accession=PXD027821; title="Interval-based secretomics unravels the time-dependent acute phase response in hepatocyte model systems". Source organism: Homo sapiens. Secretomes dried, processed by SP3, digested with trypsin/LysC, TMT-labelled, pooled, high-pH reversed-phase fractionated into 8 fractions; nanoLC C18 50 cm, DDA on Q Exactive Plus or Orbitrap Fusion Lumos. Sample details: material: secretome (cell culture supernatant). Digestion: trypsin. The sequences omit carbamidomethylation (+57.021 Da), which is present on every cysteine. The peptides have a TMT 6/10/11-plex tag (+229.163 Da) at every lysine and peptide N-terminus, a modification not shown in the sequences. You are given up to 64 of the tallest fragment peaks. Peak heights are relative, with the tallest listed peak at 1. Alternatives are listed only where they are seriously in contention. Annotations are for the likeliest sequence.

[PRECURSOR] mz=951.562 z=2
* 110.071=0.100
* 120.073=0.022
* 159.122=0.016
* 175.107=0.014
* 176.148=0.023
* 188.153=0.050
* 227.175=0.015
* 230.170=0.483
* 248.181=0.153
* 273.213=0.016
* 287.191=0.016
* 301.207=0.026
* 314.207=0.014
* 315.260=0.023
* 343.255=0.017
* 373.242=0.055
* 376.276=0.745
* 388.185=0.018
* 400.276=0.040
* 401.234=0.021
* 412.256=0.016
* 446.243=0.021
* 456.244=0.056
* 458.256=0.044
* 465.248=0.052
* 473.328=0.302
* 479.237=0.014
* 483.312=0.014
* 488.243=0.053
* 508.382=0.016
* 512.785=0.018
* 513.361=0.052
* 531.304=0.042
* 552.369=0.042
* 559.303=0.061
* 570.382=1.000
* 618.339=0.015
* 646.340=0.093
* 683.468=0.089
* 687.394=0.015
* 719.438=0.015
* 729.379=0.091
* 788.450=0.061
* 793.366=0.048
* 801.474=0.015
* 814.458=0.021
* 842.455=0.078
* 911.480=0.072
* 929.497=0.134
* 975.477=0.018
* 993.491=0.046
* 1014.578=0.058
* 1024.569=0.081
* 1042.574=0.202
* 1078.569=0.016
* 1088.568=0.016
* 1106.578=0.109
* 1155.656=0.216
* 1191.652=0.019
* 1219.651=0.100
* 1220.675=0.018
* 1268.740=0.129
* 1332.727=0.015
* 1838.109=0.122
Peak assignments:
376.276 → y1 +K
473.328 → y2 +P
570.382 → y3 +P
683.468 → y4 +I
287.191 → b1 +G
401.234 → b2 +N
458.256 → b3 +G
559.303 → b4 +T
646.340 → b5 +S
793.366 → b6 +M[Oxidation]
993.491 → b8 +IS
1106.578 → b9 +L
1219.651 → b10 +I
1332.727 → b11 +I
552.369 → y3-H2O
842.455 → b7-CH4SO
975.477 → b8-H2O
1042.574 → b9-CH4SO
1088.568 → b9-H2O
1155.656 → b10-CH4SO
1268.740 → b11-CH4SO
373.242 → a2
618.339 → a5
1078.569 → a9
1191.652 → a10
227.175 → int(LI)
314.207 → int(ISL)
230.170 → whole tag
What it could be:
#1 GNGTSM[Oxidation]ISLIIPPK, probability 0.99
Mods: oxidation on M6
Formula: C79[13C]8H150N18[15N]2O24S
Calculated monoisotopic mass: 1901.1062 Da
Share of listed intensity explained: 72%
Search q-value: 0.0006
Protein's organism: Homo sapiens
Measured neutral mass: 1901.109 Da
Order taken from the database: I7-S8